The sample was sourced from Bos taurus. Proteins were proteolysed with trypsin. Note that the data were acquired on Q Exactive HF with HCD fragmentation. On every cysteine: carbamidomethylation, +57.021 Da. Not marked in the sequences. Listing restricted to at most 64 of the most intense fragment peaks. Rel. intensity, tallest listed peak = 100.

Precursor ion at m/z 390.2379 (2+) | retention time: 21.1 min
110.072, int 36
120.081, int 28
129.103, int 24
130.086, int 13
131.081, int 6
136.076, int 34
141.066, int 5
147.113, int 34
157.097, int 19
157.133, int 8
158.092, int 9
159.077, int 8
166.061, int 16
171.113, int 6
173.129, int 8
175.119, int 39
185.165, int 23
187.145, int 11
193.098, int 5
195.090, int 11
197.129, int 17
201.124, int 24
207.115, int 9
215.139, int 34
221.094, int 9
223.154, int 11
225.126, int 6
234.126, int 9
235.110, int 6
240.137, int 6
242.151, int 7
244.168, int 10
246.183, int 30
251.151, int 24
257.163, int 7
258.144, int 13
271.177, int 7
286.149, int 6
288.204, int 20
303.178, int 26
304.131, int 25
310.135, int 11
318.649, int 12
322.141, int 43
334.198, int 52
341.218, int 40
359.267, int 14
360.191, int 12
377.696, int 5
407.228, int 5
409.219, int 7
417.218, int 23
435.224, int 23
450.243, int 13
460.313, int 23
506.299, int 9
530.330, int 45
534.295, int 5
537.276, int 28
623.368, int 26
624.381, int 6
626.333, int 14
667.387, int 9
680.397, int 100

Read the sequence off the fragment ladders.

A neutral mass of 778.461 Da follows from the precursor at m/z 390.2379 with charge 2+.

y ladder, starting at 19.018 for water plus a proton, read from the C-terminus:
y1 147.113: +128.095 = K
y2 246.183: +99.070 = V
y3 359.267: +113.084 = L/I
y4 460.313: +101.046 = T
y5 623.368: +163.055 = Y
y6 680.397: +57.029 = G
Difference between MH+ and the last y ion: 99.07 = V

The b ladder begins at 1.007 (a proton) and is read from the N-terminus:
b(n) 157.097: +156.090 = a gap that fits R, or G + V (order open)
b(n) 534.295: +377.198 = a gap that this step does not resolve
The gap from the last b ion to the whole peptide (MH+, less water) is 227.16, which corresponds to a gap that fits K + V (order open)

The match is VGYTLVK (calculated mass 778.459 Da). The masses do not tell L from I, so that choice is not read from the ladders.

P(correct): 0.99
Explained peaks:
  129.103 a2
  130.086 y1-NH3
  136.076 Imm-Y
  147.113 y1
  157.097 b2
  246.183 y2
  304.131 internal GYT-H2O
  322.141 internal GYT
  359.267 y3
  435.224 internal GYTL
  460.313 y4
  506.299 a5
  534.295 b5
  623.368 y5
  680.397 y6